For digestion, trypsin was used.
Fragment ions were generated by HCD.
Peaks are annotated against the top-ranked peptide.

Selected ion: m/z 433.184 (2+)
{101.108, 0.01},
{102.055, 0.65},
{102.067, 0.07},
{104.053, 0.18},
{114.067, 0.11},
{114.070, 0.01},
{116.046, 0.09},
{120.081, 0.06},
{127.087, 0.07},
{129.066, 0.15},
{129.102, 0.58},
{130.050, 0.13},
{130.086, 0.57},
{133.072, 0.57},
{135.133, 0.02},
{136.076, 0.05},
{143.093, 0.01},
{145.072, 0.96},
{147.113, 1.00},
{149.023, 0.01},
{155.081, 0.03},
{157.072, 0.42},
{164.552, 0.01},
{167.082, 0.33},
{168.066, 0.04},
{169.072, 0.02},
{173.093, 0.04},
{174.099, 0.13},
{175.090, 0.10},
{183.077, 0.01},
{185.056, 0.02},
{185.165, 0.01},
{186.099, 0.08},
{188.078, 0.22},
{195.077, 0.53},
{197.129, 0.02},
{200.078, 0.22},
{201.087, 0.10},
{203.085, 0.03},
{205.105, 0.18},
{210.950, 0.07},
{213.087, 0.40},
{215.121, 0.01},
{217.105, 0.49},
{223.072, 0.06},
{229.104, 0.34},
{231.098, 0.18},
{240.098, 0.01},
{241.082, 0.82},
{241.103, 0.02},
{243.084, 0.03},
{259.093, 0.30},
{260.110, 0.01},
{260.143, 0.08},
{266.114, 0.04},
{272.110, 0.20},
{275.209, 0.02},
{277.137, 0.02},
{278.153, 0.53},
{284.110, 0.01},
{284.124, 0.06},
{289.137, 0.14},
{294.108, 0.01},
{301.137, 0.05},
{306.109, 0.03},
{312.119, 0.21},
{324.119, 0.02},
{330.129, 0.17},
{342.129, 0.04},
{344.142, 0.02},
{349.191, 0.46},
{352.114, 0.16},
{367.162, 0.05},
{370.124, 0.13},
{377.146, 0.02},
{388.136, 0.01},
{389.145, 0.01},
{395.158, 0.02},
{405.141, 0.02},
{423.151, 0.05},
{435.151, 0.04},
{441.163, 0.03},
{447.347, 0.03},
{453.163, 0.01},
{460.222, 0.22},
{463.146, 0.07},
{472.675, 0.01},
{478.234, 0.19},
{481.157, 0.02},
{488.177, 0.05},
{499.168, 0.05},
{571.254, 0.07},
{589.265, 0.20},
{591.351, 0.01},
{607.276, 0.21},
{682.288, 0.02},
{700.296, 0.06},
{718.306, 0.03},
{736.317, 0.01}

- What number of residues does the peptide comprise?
  The peptide is 7 residues long.

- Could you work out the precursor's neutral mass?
  By the relation M = (m/z − 1.00728) × 2, M is 864.353 Da.

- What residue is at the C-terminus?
  K = lysine.

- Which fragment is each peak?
  147.11,y(1)
278.15,y(2)
349.19,y(3)
478.23,y(4)
607.28,y(5)
736.32,y(6)
259.09,b(2)
388.14,b(3)
129.10,y(1)-H2O
130.09,y(1)-NH3
260.14,y(2)-H2O
460.22,y(4)-H2O
589.27,y(5)-H2O
718.31,y(6)-H2O
241.08,b(2)-H2O
370.12,b(3)-H2O
499.17,b(4)-H2O
102.06,a(1)
231.10,a(2)
312.12,internal EEA-H2O
330.13,internal EEA
101.11,imm(K)
104.05,imm(M)

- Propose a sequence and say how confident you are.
  EEEEAMK
Confidence: 99%
Competing matches: none

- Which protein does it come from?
  Sodium/glucose cotransporter 1 (Slc5a1, Q8C3K6), residues 624 to 630.

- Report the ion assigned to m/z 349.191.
  Ion: y(3). m/z: 349.191. Corresponds to the last 3 residues (AMK), charge 1+.

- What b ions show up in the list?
  b2 and b3.

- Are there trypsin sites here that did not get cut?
  It has none.